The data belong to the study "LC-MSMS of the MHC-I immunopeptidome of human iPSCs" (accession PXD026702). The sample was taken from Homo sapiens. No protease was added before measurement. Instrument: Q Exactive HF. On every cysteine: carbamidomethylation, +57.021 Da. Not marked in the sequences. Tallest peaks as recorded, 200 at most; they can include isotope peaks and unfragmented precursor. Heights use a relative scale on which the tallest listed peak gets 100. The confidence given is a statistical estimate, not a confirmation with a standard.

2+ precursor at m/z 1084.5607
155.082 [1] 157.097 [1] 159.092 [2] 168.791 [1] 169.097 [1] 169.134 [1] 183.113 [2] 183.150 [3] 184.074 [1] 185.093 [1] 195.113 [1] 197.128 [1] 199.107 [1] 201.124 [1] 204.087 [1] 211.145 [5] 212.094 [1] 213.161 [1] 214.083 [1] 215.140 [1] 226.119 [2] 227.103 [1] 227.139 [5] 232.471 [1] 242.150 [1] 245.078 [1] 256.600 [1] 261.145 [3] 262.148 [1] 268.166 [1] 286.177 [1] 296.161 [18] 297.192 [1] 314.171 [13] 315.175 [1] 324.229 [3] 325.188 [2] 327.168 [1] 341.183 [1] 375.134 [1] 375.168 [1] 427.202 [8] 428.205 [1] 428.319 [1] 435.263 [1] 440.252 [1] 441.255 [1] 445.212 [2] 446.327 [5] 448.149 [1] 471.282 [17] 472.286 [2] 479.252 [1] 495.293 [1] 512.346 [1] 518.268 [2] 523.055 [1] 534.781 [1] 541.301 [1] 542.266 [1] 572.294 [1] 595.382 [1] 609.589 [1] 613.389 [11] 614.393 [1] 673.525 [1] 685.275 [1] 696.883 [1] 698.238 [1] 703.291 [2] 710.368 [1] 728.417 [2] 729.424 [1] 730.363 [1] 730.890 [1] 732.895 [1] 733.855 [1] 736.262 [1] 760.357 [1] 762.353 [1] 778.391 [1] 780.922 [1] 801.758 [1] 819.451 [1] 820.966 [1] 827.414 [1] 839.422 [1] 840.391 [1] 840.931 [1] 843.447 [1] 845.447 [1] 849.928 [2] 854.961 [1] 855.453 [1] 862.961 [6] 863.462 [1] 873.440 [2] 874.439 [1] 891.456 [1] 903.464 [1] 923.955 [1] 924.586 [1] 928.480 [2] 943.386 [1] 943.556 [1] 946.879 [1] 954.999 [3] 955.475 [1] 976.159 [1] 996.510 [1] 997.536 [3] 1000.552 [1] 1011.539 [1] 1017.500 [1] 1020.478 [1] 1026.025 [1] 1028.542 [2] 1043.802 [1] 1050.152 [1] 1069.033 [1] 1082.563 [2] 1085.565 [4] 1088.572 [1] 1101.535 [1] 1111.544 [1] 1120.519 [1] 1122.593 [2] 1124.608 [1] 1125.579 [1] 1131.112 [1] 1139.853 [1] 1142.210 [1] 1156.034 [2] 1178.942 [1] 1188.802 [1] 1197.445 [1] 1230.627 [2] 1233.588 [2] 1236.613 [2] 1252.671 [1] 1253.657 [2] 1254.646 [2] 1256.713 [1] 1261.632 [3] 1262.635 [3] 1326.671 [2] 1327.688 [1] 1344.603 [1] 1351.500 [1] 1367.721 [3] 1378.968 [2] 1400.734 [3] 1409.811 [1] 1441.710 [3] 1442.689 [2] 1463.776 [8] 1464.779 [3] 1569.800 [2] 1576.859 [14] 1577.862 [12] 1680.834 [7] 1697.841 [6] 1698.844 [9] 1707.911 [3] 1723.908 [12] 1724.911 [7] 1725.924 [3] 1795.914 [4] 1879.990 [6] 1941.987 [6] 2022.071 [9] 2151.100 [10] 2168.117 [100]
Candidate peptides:
- [Acetyl]-ALSMPLNGLKEEDKEPLIE (highly likely, 90%)
Mods: acetylation on the N-terminus; Formula: C95H158N22O33S; Monoisotopic mass: 2167.1082 Da; Precursor mass error: -0.6 ppm; Bond coverage: 9 of 18; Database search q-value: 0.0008; From protein: Chloride intracellular channel protein 4 (CLIC4, Q9Y696); Species: Homo sapiens; Precursor neutral mass: 2167.107 Da; Residues the ladder does not order: A1-L2, L6-K10, K14-E15, P16-L17, I18-E19
Identified fragments: 227.139 b2 | 261.145 y2 | 262.148 y2 isotope | 286.177 a3 | 296.161 b3-H2O | 314.171 b3 | 315.175 b3 isotope | 324.229 internal PLI | 325.188 internal PLN | 427.202 b4-H2O | 428.205 b4-H2O isotope | 445.212 b4 | 471.282 y4 | 472.286 y4 isotope | 495.293 internal PLNGL | 542.266 b5 | 728.417 y6 | 729.424 y6 isotope | 843.447 y7 | 1101.535 y9 | 1697.841 b15 | 1698.844 b15 isotope | 1723.908 y15 | 1724.911 y15 isotope | 1725.924 y15 2nd isotope | 1941.987 y17 | 2168.117 p